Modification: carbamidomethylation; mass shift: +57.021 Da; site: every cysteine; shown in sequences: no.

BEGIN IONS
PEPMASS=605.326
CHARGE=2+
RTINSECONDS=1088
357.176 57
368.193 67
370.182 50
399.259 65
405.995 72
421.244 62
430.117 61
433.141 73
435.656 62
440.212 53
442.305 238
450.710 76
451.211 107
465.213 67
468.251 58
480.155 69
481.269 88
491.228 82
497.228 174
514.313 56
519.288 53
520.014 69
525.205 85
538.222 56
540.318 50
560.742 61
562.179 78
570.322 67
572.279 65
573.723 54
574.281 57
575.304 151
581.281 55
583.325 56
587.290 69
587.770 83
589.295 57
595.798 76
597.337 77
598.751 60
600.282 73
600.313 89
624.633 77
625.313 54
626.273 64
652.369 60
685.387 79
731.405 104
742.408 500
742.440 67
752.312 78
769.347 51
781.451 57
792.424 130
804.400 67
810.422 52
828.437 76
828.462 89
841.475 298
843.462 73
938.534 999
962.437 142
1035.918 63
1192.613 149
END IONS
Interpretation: AAEPVGNEPVVK [90%]
Chemical formula: C53H88N14O18
Monoisotopic mass: 1208.6401 Da
Share of listed intensity explained: 36%
Bonds covered: 5 of 11
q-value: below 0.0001
Source protein: Kinesin (BruAb1_1029, Q57DA5)
Taxon: Brucella abortus
Precursor neutral mass: 1208.637 Da
Stretches of unproven order: A1-E3, N7-E8, P9-K12
Peak annotations: 368.193 -> internal PVGN, 421.244 -> y8++, 440.212 -> internal NEPV, 442.305 -> y4, 468.251 -> b5, 685.387 -> y6, 742.408 -> y7, 841.475 -> y8, 938.534 -> y9

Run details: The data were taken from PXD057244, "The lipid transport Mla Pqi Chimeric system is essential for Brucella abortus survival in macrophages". In terms of species, the sample is from Brucella abortus. Recorded for this sample: material: cell lysate; extract: Strep-tag affinity pull-down of MpcA (MagStrep XT beads). Protease used: trypsin. Instrument = timsTOF Pro.